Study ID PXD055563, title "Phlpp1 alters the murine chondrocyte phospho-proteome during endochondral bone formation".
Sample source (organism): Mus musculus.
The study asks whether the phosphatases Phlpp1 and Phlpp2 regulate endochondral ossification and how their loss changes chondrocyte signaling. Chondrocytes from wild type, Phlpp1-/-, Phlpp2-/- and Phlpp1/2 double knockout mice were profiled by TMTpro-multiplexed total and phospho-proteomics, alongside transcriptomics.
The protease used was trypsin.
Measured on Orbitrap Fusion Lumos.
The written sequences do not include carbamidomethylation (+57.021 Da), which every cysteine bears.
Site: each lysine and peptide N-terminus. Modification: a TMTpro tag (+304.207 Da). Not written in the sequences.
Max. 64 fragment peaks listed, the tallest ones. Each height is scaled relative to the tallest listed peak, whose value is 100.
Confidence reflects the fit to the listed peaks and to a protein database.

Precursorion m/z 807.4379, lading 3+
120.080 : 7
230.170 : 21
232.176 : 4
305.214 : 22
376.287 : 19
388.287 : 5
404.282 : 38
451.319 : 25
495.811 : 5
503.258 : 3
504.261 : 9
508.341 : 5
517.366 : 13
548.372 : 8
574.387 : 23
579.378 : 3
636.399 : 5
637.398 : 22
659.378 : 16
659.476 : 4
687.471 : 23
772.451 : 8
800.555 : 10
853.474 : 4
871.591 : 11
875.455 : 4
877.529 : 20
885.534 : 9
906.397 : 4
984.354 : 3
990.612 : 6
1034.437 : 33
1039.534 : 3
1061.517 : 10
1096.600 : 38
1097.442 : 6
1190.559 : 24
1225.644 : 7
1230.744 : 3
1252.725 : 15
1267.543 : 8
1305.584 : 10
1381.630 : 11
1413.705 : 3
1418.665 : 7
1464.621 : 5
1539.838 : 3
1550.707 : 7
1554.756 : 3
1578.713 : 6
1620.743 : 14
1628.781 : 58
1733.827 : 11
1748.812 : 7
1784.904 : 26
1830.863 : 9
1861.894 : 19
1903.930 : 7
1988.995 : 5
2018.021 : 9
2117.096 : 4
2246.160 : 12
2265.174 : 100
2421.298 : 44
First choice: VLGILAMIDEGETDWK + a sodium ion in place of a proton (+21.982 Da) (site open)
Estimated confidence: strong
From protein: Inorganic pyrophosphatase (Ppa1, Q9D819)
Position in protein: 140-155
Matched peaks:
120.080 : 7 none
230.170 : 21 none
232.176 : 4 none
305.214 : 22 whole tag
376.287 : 19 a1
388.287 : 5 none
404.282 : 38 b1
451.319 : 25 y1
495.811 : 5 none
503.258 : 3 none
504.261 : 9 none
508.341 : 5 none
517.366 : 13 b2
548.372 : 8 none
574.387 : 23 b3
579.378 : 3 none
636.399 : 5 none
637.398 : 22 y2
659.378 : 16 none
659.476 : 4 a4
687.471 : 23 b4
772.451 : 8 none
800.555 : 10 b5
853.474 : 4 none
871.591 : 11 b6
875.455 : 4 y4
877.529 : 20 none
885.534 : 9 none
906.397 : 4 none
984.354 : 3 none
990.612 : 6 none
1034.437 : 33 none
1039.534 : 3 none
1061.517 : 10 y6
1096.600 : 38 none
1097.442 : 6 none
1190.559 : 24 y7
1225.644 : 7 none
1230.744 : 3 b9
1252.725 : 15 none
1267.543 : 8 none
1305.584 : 10 y8
1381.630 : 11 none
1413.705 : 3 none
1418.665 : 7 y9
1464.621 : 5 none
1539.838 : 3 none
1550.707 : 7 none
1554.756 : 3 none
1578.713 : 6 none
1620.743 : 14 y11
1628.781 : 58 none
1733.827 : 11 y12
1748.812 : 7 none
1784.904 : 26 none
1830.863 : 9 none
1861.894 : 19 none
1903.930 : 7 y14
1988.995 : 5 none
2018.021 : 9 none
2117.096 : 4 none
2246.160 : 12 none
2265.174 : 100 none
2421.298 : 44 none